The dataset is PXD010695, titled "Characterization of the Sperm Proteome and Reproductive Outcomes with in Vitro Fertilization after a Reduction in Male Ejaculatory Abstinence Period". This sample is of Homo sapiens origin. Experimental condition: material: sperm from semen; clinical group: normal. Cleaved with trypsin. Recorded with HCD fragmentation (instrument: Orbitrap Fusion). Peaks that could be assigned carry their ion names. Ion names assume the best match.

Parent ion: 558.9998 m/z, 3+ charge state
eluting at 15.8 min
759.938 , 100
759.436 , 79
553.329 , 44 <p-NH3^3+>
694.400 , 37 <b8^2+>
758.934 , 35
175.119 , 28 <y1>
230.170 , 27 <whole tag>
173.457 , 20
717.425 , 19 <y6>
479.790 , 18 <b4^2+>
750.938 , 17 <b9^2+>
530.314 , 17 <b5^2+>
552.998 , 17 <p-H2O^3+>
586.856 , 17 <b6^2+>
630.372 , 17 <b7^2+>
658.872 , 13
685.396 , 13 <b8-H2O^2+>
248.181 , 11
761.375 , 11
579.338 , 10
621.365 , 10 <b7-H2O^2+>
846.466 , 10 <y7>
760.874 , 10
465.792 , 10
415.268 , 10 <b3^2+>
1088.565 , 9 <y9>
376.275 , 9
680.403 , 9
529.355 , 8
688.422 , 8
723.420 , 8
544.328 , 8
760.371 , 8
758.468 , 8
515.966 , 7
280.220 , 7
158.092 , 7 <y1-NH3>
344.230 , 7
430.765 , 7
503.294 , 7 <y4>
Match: (tmt)-K(tmt)NQETISQLR [99%]
Calculated monoisotopic mass: 1673.9830 Da | Precursor mass error: -3.2 ppm | Intensity explained: 45% | Cleavages seen: 8 of 9 | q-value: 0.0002 | Observed mass: 1673.978 Da | Stretches of unproven order: N2-Q3